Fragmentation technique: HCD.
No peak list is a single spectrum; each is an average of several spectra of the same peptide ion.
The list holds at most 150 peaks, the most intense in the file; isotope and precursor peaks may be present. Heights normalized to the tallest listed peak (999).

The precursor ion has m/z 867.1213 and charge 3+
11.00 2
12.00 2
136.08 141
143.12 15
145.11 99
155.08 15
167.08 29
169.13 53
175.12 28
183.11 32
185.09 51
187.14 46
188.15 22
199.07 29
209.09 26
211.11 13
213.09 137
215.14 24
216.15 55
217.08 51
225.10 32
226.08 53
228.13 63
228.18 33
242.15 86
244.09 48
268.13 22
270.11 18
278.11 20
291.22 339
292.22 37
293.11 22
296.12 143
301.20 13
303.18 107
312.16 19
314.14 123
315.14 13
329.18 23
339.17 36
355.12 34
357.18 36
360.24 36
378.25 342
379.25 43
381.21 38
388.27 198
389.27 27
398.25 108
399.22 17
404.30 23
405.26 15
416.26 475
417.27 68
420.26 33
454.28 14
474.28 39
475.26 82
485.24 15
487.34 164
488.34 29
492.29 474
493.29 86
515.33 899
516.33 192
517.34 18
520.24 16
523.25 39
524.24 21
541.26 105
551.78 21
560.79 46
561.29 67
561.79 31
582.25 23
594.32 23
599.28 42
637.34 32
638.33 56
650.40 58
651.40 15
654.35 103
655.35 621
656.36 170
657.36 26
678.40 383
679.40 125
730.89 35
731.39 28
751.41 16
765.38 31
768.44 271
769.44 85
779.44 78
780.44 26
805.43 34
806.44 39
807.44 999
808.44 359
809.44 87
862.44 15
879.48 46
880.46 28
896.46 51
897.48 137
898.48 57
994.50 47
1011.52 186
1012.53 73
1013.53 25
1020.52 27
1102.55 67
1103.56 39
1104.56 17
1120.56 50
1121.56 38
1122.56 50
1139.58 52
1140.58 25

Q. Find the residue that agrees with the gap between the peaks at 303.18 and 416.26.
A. The distance between the peaks is 113.08, which fits the residue mass of leucine or isoleucine (L/I), 113.08.

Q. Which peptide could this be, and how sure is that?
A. [iTRAQ4plex]-ASLVYEPDTINLQNELYNSK[iTRAQ4plex] - 99%

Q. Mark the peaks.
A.
| m/z | ion |
|---|---|
| 291.22 | y1 |
| 378.25 | y2 |
| 492.29 | y3 |
| 655.35 | y4 |
| 768.44 | y5 |
| 897.48 | y6 |
| 1011.52 | y7 |
| 1139.58 | y8 |
| 216.15 | b1 |
| 303.18 | b2 |
| 416.26 | b3 |
| 515.33 | b4 |
| 678.40 | b5 |
| 807.44 | b6 |
| 1120.56 | b9 |
| 360.24 | y2-H2O |
| 474.28 | y3-H2O |
| 475.26 | y3-NH3 |
| 637.34 | y4-H2O |
| 638.33 | y4-NH3 |
| 751.41 | y5-NH3 |
| 879.48 | y6-H2O |
| 880.46 | y6-NH3 |
| 994.50 | y7-NH3 |
| 1122.56 | y8-NH3 |
| 561.29 | y8-H2O^2+ |
| 398.25 | b3-H2O |
| 1102.55 | b9-H2O |
| 188.15 | a1 |
| 388.27 | a3 |
| 487.34 | a4 |
| 650.40 | a5 |
| 779.44 | a6 |
| 185.09 | internal PD-CO |
| 187.14 | internal TI-CO |
| 199.07 | internal DT-H2O |
| 213.09 | internal PD |
| 215.14 | internal TI |
| 217.08 | internal DT |
| 226.08 | internal NE-H2O |
| 228.13 | internal IN |
| 242.15 | internal LQ |
| 244.09 | internal NE |
| 278.11 | internal YN |
| 293.11 | internal YE |
| 296.12 | internal PDT-H2O |
| 314.14 | internal PDT |
| 329.18 | internal TIN |
| 339.17 | internal NEL-H2O |
| 357.18 | internal NEL |
| 485.24 | internal LQNE |
| 520.24 | internal NELY |
| 541.26 | internal PDTIN |
| 654.35 | internal PDTINL |
| 136.08 | immonium Y |
| 145.11 | cleaved tag |
| 292.22 | y1 13C |
| 315.14 | internal PDT 13C |
| 379.25 | y2 13C |
| 389.27 | a3 13C |
| 417.27 | b3 13C |
| 488.34 | a4 13C |
| 493.29 | y3 13C |
| 516.33 | b4 13C |
| 517.34 | b4 13C2 |
| 561.79 | y8-H2O^2+ 13C |
| 651.40 | a5 13C |
| 656.36 | y4 13C |
| 657.36 | y4 13C2 |
| 679.40 | b5 13C |
| 769.44 | y5 13C |
| 780.44 | a6 13C |
| 808.44 | b6 13C |
| 809.44 | b6 13C2 |
| 898.48 | y6 13C |
| 1012.53 | y7 13C |
| 1013.53 | y7 13C2 |
| 1103.56 | b9-H2O 13C |
| 1104.56 | b9-H2O 13C2 |
| 1121.56 | b9 13C |
| 1140.58 | y8 13C |

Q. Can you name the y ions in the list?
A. y1, y2, y3, y4, y5, y6, y7 and y8.

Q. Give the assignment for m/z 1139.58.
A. At m/z 1139.58: y8, corresponding to the last 8 residues (QNELYNSK), charge 1+.